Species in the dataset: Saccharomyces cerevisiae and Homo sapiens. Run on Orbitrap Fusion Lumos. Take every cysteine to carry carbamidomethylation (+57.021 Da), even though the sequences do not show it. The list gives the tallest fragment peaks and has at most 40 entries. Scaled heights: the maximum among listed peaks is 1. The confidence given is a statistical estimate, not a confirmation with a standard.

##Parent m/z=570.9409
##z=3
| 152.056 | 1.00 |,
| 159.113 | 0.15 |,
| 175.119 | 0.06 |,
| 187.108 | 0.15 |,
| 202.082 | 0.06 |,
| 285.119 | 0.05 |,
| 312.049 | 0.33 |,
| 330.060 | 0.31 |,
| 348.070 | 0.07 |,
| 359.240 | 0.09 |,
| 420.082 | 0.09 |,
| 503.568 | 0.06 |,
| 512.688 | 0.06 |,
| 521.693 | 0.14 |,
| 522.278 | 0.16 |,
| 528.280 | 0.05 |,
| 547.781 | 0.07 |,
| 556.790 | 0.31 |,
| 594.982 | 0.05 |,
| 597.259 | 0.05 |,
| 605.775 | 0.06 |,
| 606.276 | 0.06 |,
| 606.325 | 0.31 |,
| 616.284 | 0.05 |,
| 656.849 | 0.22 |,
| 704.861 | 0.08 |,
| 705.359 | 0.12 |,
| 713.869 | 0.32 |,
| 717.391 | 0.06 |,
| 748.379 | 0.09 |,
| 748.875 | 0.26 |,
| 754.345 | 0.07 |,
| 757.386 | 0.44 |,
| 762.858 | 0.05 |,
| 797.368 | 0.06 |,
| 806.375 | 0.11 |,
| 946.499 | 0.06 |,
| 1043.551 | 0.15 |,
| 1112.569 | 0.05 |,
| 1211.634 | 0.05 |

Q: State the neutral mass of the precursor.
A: 1709.801 Da. Working: subtract the proton mass 1.00728 from the m/z, then multiply by 3.

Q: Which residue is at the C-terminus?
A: It is arginine (R).

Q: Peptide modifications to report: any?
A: Yes, the peptide carries phosphorylation on S6.

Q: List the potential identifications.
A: VSNTVS[+79.9663]PTQDKDAIR
Match confidence: 0.99

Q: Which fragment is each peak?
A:
a2 159.113
y1 175.119
b2 187.108
int(SN) 202.082
y3 359.240
y9^2 522.278
y10-H3PO4^2 556.790
y10-NH3^2 597.259
y10^2 605.775
y10^2 13C 606.276
y11-H3PO4^2 606.325
y12-H3PO4^2 656.849
y13-H3PO4^2 713.869
y6 717.391
y13-NH3^2 754.345
y14-H3PO4^2 757.386
y13^2 762.858
y14-H2O^2 797.368
y14^2 806.375
y8 946.499
y9 1043.551
y10-H3PO4 1112.569
y11-H3PO4 1211.634

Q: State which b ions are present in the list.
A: b2.

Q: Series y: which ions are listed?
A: y1, y3, y6, y8, y9, y10, y13 and y14.